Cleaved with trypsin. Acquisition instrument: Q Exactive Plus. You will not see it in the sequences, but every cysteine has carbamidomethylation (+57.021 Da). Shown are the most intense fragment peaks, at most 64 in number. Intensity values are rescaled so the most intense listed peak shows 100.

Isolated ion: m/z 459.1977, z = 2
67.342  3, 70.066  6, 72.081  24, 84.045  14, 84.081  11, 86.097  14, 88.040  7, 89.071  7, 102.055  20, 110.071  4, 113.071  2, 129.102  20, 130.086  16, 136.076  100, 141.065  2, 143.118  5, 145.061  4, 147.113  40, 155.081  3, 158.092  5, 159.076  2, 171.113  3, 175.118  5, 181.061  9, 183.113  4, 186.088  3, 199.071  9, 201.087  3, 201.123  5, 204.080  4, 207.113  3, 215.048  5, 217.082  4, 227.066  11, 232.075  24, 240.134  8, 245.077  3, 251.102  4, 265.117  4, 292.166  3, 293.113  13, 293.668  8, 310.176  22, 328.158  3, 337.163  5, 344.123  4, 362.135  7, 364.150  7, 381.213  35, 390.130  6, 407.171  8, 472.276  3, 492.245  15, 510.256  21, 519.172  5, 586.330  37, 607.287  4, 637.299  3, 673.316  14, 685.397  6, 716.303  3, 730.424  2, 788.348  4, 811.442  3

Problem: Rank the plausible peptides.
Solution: EDYEAYK - firm

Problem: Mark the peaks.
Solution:
- 136.076: Y immonium
- 147.113: y1
- 381.213: y3
- 310.176: y2
- 510.256: y4
- 102.055: a1
- 129.102: y1-18
- 130.086: y1-17
- 492.245: y4-18
- 84.045: E-18 immonium
- 673.316: y5
- 293.113: YE internal
- 84.081: K-17 immonium
- 227.066: b2-18
- 88.040: D immonium
- 364.150: YEA internal
- 390.130: b3-18
- 337.163: y5(2+)
- 519.172: b4-18
- 265.117: YE-28 internal
- 788.348: y6
- 217.082: a2
- 328.158: y5-18(2+)
- 245.077: b2
- 292.166: y2-18
- 201.087: EA internal

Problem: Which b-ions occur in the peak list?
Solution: b2.

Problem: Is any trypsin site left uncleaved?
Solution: None present.

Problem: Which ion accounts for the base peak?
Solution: m/z 136.076 corresponds to Y immonium, i.e. the immonium ion of tyrosine.